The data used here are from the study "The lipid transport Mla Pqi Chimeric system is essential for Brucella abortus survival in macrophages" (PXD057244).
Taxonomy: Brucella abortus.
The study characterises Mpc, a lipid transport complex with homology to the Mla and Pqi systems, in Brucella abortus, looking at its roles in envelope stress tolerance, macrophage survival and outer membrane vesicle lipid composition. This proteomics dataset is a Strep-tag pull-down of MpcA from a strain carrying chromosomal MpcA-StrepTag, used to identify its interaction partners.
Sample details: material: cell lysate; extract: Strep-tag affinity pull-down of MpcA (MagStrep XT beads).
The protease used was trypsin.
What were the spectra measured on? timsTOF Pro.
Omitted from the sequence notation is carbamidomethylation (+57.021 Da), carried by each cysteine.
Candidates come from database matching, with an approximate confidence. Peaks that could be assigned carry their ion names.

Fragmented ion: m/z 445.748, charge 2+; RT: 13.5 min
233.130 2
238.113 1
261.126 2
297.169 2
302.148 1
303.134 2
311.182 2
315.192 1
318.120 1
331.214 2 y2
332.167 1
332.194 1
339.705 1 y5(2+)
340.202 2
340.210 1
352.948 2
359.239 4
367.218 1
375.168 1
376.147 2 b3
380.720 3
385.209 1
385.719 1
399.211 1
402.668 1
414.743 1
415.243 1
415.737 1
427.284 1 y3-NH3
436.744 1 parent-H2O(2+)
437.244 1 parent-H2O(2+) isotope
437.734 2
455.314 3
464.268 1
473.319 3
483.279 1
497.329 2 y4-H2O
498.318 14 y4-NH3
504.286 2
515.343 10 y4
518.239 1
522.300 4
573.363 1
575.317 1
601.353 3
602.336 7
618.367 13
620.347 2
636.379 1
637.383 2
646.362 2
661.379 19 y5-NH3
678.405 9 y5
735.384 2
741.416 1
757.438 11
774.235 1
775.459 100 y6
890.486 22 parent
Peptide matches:
1. DPYALRR, 95%
Formula: C39H63N13O11
Bonds covered: 4 of 6
Measured neutral mass: 889.481 Da